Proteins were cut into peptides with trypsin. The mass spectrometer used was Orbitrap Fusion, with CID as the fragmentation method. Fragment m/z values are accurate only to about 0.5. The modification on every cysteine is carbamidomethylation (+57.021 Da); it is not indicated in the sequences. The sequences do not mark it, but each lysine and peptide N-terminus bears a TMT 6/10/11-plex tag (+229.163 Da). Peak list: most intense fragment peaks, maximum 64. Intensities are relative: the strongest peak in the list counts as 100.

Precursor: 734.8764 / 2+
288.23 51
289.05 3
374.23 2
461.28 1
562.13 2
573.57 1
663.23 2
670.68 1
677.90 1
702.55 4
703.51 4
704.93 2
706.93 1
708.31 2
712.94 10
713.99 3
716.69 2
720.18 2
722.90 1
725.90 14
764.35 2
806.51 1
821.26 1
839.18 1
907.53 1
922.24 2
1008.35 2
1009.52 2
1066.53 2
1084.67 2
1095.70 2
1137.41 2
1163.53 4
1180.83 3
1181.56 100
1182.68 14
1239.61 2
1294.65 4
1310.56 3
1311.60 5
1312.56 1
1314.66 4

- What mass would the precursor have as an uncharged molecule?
  1467.738 Da = 2 × (m/z − 1.00728).

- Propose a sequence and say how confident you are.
  - GSSTTTGTSGDIR [99%]

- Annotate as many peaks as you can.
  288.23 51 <y2>
289.05 3 <unassigned>
374.23 2 <unassigned>
461.28 1 <unassigned>
562.13 2 <unassigned>
573.57 1 <unassigned>
663.23 2 <b5>
670.68 1 <unassigned>
677.90 1 <unassigned>
702.55 4 <unassigned>
703.51 4 <unassigned>
704.93 2 <unassigned>
706.93 1 <unassigned>
708.31 2 <unassigned>
712.94 10 <unassigned>
713.99 3 <unassigned>
716.69 2 <unassigned>
720.18 2 <unassigned>
722.90 1 <unassigned>
725.90 14 <parent-H2O^2+>
764.35 2 <b6>
806.51 1 <unassigned>
821.26 1 <unassigned>
839.18 1 <unassigned>
907.53 1 <unassigned>
922.24 2 <b8>
1008.35 2 <unassigned>
1009.52 2 <b9>
1066.53 2 <b10>
1084.67 2 <unassigned>
1095.70 2 <unassigned>
1137.41 2 <unassigned>
1163.53 4 <b11-H2O>
1180.83 3 <unassigned>
1181.56 100 <b11>
1182.68 14 <unassigned>
1239.61 2 <unassigned>
1294.65 4 <b12>
1310.56 3 <unassigned>
1311.60 5 <unassigned>
1312.56 1 <unassigned>
1314.66 4 <unassigned>

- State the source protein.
  Nodal modulator 3 (PAPYR_3891, A0ABQ8UQM5), residues 1194 to 1206.

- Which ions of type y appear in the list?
  y2.